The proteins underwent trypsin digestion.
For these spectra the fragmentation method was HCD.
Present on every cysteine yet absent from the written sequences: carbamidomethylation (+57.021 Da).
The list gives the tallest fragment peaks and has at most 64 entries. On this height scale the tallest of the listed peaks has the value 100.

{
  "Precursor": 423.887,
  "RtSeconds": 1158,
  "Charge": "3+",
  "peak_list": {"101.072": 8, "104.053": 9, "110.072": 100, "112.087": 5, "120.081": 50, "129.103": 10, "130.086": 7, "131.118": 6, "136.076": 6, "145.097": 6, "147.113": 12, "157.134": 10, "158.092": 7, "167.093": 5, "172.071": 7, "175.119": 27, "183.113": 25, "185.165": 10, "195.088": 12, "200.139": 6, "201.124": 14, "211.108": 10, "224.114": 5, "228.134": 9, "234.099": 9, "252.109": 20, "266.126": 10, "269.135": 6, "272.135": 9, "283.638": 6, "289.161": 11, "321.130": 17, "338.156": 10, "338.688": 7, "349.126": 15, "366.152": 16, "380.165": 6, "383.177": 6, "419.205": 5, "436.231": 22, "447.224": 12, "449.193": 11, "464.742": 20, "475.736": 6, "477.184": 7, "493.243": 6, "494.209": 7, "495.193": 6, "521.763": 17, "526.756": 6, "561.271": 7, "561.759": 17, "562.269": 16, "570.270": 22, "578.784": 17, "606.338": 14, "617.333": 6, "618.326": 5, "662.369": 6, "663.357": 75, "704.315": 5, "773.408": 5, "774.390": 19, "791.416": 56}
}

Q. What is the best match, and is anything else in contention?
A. LNGGHQGGLFNR [0.99]

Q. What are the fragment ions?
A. 175.119 -> y1, 289.161 -> y2, 436.231 -> y3, 606.338 -> y5, 663.357 -> y6, 791.416 -> y7, 464.742 -> y8^2, 521.763 -> y10^2, 578.784 -> y11^2, 228.134 -> b2, 158.092 -> y1-NH3, 272.135 -> y2-NH3, 419.205 -> y3-NH3, 774.390 -> y7-NH3, 570.270 -> y11-NH3^2, 211.108 -> b2-NH3, 704.315 -> b8-NH3, 200.139 -> a2, 167.093 -> internal-GH-CO, 172.071 -> internal-NG, 195.088 -> internal-GH, 252.109 -> internal-GGH, 266.126 -> internal-HQ, 366.152 -> internal-NGGH, 380.165 -> internal-GGHQ, 101.072 -> immonium Q, 110.072 -> immonium H, 112.087 -> immonium R-NH3, 120.081 -> immonium F

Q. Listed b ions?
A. b2.

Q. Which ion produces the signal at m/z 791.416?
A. You are looking at y7 at m/z 791.416, which corresponds to the last 7 residues (QGGLFNR), charge 1+.

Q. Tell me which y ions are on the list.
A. y1, y2, y3, y5, y6, y7, y8, y10 and y11.